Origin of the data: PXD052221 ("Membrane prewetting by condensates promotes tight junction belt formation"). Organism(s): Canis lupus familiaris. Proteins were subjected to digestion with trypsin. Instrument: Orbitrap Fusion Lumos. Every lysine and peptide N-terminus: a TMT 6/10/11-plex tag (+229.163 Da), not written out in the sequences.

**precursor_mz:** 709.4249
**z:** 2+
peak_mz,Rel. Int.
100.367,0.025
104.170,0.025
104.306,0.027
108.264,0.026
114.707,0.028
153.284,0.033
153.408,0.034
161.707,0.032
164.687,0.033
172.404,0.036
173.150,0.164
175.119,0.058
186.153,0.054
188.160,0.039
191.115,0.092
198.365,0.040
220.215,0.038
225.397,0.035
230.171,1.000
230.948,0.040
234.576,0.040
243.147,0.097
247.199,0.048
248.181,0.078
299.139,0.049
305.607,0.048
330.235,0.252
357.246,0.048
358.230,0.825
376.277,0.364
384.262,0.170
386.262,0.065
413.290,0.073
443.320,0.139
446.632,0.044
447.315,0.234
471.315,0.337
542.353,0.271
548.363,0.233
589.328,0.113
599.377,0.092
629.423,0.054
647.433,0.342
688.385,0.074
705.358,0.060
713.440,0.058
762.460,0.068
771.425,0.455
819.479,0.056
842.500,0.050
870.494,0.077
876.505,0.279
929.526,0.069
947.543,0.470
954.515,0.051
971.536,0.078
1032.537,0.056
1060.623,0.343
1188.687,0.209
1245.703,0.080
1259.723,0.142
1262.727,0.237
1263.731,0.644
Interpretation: QIAGGDVTAK (prob. 99%)
PTMs: only the fixed ones | Formula: C56[13C]8H110N14[15N]2O19 | Precursor error: +0.7 ppm | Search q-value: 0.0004 | Measured neutral mass: 1416.835 Da
Ion assignments:
* 230.171 = cleaved tag
* 330.235 = a1
* 358.230 = b1
* 376.277 = y1
* 443.320 = a2
* 447.315 = y2
* 471.315 = b2
* 542.353 = b3
* 548.363 = y3
* 599.377 = b4
* 629.423 = y4-H2O
* 647.433 = y4
* 762.460 = y5
* 771.425 = b6
* 819.479 = y6
* 842.500 = a7
* 870.494 = b7
* 876.505 = y7
* 929.526 = y8-H2O
* 947.543 = y8
* 954.515 = b8-NH3
* 971.536 = b8
* 1060.623 = y9